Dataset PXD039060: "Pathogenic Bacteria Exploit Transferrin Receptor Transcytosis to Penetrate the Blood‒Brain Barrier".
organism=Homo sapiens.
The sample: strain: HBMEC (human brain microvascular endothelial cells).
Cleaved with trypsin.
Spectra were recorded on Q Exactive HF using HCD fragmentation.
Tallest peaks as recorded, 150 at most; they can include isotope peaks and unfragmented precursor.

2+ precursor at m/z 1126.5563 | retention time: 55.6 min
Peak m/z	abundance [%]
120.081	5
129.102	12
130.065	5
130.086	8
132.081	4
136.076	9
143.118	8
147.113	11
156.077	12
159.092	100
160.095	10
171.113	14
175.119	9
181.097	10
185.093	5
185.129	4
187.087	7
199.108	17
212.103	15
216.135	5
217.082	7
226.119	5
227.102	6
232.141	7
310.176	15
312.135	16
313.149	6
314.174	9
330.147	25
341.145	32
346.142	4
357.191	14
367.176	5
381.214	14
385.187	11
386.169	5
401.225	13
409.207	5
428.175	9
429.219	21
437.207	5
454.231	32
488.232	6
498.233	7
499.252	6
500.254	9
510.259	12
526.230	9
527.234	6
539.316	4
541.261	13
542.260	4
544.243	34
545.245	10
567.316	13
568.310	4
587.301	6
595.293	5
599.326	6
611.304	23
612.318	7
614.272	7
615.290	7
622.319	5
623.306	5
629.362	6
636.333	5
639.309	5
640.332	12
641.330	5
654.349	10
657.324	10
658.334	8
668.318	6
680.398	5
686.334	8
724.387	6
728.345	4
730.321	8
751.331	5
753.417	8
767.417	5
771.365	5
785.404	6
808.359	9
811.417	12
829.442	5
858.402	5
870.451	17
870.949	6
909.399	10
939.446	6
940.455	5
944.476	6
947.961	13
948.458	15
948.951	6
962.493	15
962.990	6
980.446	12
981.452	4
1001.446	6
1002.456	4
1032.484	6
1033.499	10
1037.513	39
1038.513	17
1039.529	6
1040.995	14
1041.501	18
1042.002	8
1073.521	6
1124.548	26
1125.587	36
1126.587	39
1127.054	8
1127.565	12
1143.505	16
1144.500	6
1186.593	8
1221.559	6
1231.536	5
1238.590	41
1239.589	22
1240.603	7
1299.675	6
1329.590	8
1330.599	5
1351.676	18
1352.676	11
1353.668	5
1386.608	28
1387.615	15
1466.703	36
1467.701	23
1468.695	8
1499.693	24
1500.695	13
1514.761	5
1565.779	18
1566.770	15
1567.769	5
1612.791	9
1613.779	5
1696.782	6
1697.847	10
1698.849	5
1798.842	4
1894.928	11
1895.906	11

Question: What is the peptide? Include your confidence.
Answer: VSPNELILGWYATGHDITEH
Match confidence: almost certain, 99%

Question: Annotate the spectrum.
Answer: 156.08 is y1 | 386.17 is y3 | 499.25 is y4 | 614.27 is y5 | 751.33 is y6 | 808.36 is y7 | 909.40 is y8 | 980.45 is y9 | 1143.51 is y10 | 1329.59 is y11 | 1386.61 is y12 | 1499.69 is y13 | 1612.79 is y14 | 1033.50 is y18²⁺ | 640.33 is b6 | 753.42 is b7 | 622.32 is b6-H2O | 623.31 is b6-NH3 | 341.15 is internal-PNE | 357.19 is internal-LGW | 367.18 is internal-ATGH | 428.18 is internal-SPNE | 454.23 is internal-PNEL | 567.32 is internal-PNELI | 680.40 is internal-PNELIL | 136.08 is imm(Y) | 159.09 is imm(W) | 160.10 is imm(W) isotope | 641.33 is b6 isotope | 981.45 is y9 isotope | 1144.50 is y10 isotope | 1330.60 is y11 isotope | 1387.62 is y12 isotope | 1500.70 is y13 isotope

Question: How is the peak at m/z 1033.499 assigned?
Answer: Peak at m/z 1033.499, assigned y18²⁺: the last 18 residues (PNELILGWYATGHDITEH), charge 2+.